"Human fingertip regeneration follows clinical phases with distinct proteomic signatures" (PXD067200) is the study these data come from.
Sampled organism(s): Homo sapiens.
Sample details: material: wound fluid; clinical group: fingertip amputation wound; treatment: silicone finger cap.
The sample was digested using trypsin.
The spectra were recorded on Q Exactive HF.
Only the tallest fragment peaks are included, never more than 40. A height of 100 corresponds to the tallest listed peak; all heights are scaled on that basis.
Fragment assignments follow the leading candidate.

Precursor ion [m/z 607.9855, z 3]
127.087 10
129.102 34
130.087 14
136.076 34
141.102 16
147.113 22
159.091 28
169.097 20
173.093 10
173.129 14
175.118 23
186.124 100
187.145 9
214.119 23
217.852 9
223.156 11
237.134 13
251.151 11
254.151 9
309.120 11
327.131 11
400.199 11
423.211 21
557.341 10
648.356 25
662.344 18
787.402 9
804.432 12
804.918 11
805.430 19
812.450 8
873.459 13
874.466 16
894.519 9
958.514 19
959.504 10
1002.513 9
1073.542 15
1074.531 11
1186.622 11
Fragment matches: y1 (147.113), y7 (804.432), y9 (958.514), y10 (1073.542), y11 (1186.622), y12++ (662.344), y14++ (804.918), b2 (214.119), b3 (400.199), y1-H2O (129.102), y1-NH3 (130.087), y9-CH4SO (894.519), a2 (186.124), HL-CO internal (223.156), VH internal (237.134), HL internal (251.151), PGV internal (254.151), DGPG internal (327.131), WVH internal (423.211), immonium W (159.091)
Proposed sequence: NVWVHLDGPGVTRPM[+15.9949]K (very high, 99%)
Formula: C81H128N24O22S
Backbone bonds with an ion: 8 of 15
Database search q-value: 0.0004
Protein: Coagulation factor XIII A chain (F13A1, P00488)
Species: Homo sapiens